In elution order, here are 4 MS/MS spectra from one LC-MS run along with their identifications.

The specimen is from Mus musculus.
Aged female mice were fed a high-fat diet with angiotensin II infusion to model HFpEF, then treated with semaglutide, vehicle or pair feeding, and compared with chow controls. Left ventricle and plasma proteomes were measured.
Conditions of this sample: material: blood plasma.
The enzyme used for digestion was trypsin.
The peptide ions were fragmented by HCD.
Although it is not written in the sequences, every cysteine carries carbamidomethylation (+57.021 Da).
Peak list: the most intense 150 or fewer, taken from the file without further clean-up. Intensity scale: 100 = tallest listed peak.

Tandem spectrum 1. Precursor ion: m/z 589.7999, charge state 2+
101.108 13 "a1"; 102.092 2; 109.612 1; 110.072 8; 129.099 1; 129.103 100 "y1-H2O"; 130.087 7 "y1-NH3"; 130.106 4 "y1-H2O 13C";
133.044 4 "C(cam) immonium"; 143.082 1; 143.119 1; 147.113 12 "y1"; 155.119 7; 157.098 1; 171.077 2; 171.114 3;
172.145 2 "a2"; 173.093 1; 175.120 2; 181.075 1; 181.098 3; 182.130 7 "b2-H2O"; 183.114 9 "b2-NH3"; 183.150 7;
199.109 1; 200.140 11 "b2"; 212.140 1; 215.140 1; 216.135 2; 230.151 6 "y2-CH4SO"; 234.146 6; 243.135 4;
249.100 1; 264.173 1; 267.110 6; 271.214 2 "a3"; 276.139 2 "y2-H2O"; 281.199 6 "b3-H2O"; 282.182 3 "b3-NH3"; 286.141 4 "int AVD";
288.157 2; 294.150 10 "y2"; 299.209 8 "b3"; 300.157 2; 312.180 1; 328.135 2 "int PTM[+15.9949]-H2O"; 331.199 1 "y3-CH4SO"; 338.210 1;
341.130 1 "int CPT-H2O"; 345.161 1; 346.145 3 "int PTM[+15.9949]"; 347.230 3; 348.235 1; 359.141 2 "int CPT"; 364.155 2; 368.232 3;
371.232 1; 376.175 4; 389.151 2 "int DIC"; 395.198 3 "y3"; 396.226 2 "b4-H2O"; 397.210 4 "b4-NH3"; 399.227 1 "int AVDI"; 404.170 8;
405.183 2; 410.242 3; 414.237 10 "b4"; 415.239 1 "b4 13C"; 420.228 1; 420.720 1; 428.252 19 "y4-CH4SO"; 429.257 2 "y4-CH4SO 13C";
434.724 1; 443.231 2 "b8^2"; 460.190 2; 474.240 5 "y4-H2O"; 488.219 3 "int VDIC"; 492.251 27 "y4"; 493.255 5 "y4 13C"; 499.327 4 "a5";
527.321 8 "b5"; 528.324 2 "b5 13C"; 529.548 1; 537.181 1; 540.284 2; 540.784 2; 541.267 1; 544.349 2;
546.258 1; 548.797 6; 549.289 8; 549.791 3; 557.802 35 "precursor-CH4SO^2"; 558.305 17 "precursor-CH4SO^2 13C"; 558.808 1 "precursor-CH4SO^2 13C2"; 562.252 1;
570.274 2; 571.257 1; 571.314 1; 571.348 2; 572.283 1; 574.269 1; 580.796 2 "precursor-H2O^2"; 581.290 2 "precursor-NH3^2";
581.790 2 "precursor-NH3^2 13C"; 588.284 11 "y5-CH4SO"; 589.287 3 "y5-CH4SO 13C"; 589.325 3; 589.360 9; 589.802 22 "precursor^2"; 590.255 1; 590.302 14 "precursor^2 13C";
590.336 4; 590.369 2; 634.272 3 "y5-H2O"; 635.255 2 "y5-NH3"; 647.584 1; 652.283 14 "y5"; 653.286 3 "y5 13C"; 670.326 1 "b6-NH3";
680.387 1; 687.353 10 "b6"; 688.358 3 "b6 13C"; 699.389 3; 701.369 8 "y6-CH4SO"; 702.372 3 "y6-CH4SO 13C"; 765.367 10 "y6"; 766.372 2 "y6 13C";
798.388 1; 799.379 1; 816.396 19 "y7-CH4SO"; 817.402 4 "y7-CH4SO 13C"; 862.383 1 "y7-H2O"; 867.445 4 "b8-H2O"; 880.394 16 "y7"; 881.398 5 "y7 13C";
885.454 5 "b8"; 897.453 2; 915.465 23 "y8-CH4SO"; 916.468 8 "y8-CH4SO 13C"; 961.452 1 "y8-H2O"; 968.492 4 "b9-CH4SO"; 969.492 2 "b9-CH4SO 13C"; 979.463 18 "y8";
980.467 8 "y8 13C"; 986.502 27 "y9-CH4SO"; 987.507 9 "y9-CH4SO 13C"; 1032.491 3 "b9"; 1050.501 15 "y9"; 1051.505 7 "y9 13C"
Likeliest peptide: KAVDICPTM[+15.9949]K
Estimated confidence: 0.99
Chemical formula: C49H87N13O16S2
Mass error: +1.5 ppm
Organism: Mus musculus

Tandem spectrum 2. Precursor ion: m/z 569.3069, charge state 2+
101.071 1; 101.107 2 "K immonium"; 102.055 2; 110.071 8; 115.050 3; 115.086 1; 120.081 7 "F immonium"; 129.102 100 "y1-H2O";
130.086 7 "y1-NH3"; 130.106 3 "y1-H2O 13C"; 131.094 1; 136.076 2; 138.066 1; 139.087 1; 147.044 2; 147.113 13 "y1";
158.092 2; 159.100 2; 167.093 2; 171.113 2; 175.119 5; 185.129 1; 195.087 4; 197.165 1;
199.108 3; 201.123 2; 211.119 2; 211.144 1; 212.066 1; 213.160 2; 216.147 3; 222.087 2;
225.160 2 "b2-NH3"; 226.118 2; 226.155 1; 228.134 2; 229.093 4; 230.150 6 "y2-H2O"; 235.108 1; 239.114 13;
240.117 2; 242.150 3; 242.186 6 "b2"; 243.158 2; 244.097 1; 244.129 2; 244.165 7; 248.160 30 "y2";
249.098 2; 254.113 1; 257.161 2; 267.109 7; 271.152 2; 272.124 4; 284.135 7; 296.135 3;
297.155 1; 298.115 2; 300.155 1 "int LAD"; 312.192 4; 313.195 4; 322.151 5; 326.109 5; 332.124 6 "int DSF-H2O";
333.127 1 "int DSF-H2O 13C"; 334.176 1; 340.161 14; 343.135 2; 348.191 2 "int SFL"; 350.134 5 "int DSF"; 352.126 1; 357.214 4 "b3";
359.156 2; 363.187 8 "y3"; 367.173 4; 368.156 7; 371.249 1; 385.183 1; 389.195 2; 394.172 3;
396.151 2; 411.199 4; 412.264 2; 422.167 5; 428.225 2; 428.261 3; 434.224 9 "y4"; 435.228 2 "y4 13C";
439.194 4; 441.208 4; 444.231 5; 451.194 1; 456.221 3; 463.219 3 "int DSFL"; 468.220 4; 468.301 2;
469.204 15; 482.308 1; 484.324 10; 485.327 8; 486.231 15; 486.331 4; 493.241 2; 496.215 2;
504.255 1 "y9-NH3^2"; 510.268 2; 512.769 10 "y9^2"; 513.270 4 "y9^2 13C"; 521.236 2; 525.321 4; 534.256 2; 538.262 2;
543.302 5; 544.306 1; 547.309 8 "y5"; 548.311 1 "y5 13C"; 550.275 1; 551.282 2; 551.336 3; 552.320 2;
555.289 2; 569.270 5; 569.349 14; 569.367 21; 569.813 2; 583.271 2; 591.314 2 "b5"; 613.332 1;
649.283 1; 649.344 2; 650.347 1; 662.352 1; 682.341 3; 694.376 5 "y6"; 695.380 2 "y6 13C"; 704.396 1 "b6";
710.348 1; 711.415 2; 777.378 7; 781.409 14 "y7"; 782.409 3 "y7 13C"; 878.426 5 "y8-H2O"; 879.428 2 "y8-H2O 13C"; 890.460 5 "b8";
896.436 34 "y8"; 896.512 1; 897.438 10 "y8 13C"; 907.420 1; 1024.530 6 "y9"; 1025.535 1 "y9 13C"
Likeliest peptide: LKDSFLADTK
Estimated confidence: 0.90
Chemical formula: C51H84N12O17
Mass error: -7.5 ppm

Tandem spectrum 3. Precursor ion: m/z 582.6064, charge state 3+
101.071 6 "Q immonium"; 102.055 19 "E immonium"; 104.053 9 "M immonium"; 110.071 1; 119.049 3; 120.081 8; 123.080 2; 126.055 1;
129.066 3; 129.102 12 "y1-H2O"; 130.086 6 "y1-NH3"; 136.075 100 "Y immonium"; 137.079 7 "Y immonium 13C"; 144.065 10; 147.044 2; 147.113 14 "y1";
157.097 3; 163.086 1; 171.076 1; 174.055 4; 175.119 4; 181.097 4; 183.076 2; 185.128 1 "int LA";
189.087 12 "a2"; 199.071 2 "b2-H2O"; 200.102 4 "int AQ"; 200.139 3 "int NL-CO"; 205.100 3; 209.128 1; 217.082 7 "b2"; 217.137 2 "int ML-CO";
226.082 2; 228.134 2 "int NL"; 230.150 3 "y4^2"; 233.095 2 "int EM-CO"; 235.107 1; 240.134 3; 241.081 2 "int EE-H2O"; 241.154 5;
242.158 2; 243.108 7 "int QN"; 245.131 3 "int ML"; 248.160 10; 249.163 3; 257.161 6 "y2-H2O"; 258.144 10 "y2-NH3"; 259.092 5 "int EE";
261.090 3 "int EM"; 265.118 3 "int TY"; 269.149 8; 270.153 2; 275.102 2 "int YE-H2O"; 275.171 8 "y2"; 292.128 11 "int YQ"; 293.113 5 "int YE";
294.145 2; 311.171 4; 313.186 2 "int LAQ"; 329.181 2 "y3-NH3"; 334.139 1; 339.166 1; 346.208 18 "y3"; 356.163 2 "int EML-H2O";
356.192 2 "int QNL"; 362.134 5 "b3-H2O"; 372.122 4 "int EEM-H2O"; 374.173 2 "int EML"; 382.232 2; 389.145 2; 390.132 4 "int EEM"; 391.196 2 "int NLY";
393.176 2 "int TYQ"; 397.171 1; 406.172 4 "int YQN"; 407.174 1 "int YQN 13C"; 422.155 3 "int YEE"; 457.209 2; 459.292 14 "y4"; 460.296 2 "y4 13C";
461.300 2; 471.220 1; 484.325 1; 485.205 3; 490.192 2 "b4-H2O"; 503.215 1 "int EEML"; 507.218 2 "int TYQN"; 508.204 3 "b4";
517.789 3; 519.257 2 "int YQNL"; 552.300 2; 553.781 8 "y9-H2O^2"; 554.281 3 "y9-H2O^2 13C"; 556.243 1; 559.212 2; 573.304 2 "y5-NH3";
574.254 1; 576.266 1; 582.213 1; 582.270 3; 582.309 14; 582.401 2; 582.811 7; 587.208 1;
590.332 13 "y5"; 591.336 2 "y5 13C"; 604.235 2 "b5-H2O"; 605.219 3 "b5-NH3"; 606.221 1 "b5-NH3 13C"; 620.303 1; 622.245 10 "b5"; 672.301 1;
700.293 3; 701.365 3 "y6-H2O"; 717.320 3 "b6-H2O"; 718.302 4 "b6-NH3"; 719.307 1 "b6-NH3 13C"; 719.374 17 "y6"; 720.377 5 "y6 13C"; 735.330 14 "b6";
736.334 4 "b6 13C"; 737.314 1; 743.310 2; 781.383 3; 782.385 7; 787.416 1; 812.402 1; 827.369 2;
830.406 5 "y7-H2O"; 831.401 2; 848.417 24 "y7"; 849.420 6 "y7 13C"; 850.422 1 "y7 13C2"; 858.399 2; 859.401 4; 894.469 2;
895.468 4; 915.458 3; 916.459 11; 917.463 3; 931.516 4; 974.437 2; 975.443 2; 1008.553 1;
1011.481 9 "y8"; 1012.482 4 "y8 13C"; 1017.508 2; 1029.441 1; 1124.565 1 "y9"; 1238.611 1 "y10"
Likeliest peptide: DTYQNLYEEMLAQK
Estimated confidence: 0.99
Chemical formula: C76H116N18O27S
Mass error: -0.2 ppm
Organism: Mus musculus

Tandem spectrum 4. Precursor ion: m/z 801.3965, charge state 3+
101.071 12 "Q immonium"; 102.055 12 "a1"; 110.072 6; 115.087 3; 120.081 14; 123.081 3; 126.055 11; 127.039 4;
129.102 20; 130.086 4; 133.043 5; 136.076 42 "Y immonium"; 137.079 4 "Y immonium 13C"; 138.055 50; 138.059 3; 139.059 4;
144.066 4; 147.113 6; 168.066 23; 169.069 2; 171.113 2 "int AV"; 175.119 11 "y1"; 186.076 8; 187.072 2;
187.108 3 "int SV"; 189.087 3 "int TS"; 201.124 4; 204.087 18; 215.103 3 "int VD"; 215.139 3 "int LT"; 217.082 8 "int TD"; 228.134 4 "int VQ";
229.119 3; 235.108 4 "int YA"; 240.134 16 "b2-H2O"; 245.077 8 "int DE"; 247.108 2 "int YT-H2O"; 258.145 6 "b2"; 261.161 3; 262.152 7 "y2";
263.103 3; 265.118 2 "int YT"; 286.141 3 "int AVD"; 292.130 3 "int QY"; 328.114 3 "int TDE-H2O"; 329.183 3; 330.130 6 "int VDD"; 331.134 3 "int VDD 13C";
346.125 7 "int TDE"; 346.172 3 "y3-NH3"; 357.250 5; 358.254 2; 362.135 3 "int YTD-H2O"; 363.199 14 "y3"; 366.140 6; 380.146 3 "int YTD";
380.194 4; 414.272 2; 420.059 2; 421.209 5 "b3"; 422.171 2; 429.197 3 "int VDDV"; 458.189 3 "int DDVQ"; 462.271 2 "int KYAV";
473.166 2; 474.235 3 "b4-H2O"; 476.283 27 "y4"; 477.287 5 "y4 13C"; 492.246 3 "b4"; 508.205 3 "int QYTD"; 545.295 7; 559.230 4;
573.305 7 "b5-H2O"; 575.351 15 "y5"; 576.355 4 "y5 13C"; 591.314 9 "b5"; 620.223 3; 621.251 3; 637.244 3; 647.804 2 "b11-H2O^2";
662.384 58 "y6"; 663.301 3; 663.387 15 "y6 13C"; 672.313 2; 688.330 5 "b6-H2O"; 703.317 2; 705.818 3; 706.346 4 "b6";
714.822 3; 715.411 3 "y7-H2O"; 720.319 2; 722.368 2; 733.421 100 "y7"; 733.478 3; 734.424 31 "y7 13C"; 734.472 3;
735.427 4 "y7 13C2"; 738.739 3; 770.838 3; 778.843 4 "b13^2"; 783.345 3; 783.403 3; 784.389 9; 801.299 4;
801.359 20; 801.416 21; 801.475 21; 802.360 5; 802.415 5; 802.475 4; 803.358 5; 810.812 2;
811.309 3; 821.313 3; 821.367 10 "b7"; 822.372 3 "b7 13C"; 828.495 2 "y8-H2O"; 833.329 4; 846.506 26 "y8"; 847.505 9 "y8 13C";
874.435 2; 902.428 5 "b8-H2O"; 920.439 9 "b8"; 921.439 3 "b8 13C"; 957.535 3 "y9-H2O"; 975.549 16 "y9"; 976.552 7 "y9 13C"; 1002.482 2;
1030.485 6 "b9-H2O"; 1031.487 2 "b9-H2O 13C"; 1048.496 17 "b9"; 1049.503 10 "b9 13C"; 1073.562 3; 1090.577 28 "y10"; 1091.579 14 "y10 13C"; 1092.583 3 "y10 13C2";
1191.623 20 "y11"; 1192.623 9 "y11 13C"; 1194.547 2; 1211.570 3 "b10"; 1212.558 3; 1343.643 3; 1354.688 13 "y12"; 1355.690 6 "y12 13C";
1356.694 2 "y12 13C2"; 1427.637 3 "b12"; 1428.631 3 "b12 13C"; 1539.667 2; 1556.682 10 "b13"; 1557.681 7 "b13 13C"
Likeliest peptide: EKYAVDDVQYTDEIASVLTSR
Estimated confidence: 0.99
Chemical formula: C104H164N26O39
Mass error: +1.2 ppm
Organism: Mus musculus